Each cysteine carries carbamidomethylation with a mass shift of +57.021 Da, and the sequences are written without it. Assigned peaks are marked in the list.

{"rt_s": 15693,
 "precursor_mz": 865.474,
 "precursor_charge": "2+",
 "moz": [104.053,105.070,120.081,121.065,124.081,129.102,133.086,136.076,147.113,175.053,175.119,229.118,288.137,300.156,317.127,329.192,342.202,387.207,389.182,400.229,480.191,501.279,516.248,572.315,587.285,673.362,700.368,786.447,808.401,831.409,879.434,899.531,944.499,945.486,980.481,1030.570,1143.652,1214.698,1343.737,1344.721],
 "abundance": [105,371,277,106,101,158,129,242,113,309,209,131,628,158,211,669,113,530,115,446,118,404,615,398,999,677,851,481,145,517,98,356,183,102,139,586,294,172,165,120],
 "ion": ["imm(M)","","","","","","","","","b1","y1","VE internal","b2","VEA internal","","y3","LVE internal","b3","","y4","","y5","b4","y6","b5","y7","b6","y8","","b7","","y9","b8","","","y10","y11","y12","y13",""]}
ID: [Carbamyl]-MLVEAIMLLTATAPGR
Est. probability: 0.99
Modifications: carbamylation on the N-terminus | Monoisotopic mass: 1728.9266 Da | Matched intensity: 80% | Species: Homo sapiens | Precursor neutral mass: 1728.933 Da | Order taken from the database: P14-G15

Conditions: Origin (species): Homo sapiens. Experimental condition: material: cell line; strain: KURAMOCHI. Proteins were subjected to digestion with trypsin. Peptide fragmentation: HCD.